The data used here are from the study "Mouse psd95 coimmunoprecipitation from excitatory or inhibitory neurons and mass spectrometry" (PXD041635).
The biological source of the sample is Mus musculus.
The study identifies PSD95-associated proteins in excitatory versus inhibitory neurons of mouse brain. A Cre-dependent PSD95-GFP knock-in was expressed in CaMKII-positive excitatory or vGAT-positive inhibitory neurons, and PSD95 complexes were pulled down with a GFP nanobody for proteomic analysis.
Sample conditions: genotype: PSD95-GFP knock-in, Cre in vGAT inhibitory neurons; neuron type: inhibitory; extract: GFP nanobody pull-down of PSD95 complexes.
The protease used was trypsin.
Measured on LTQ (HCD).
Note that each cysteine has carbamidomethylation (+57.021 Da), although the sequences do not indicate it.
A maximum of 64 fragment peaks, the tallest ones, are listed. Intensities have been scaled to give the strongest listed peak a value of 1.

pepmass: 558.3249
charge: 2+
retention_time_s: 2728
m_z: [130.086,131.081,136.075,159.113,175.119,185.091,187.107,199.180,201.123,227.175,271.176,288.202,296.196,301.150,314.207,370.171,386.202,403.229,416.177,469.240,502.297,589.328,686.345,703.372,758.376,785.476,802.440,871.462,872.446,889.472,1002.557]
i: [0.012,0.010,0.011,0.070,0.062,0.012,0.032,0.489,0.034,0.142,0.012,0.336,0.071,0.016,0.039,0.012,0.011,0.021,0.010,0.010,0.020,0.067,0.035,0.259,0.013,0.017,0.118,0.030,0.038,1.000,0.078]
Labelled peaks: {"175.12": "y1", "288.20": "y2", "403.23": "y3", "502.30": "y4", "589.33": "y5", "703.37": "y6", "802.44": "y7", "889.47": "y8", "1002.56": "y9", "227.18": "b2", "314.21": "b3", "271.18": "y2-NH3", "386.20": "y3-NH3", "686.35": "y6-NH3", "871.46": "y8-H2O", "872.45": "y8-NH3", "296.20": "b3-H2O", "199.18": "a2", "159.11": "internal SV-CO", "187.11": "internal SV", "201.12": "internal IS", "301.15": "internal SVN", "416.18": "internal NSVD"}
Assignment: IISVNSVDLR
Assignment confidence: firm, 99%
Molecular formula: C48H86N14O16 | Theoretical neutral mass: 1114.6346 Da | Mass error: +0.6 ppm | Explained intensity: 97% | Bonds covered: 9 of 9 | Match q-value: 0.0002 | From protein: Disks large homolog 1 (Dlg1, Q811D0) | Residues the ladder does not order: none